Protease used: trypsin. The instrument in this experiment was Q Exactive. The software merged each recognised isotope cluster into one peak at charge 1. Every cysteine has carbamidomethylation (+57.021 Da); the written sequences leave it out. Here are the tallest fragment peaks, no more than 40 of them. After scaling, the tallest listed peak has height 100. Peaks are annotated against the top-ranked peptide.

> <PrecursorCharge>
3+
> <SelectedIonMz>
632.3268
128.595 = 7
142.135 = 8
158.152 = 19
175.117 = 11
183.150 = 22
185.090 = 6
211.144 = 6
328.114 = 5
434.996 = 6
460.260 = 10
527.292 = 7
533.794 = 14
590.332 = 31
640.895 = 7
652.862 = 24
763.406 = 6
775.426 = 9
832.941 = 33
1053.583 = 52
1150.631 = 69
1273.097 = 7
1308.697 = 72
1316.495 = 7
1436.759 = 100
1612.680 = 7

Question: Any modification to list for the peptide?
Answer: None to report.

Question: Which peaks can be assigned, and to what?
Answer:
175.117 y1 +R
763.406 y7
460.260 y8^2+ +R
533.794 y9^2+ +F
590.332 y10^2+ +L
1308.697 y11 +E
1436.759 y12 +Q
775.426 y13^2+ +L
832.941 y14^2+ +D
328.114 b3-18

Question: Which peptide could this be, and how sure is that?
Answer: ETDLQELFRPFGSISR
ID confidence: firm
Other possibilities: none close

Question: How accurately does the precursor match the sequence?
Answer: Calc. m/z 632.3268, error 0.0 ppm.

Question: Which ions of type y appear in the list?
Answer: y1, y7, y8, y9, y10, y11, y12, y13 and y14.

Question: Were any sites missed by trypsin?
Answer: No site was missed.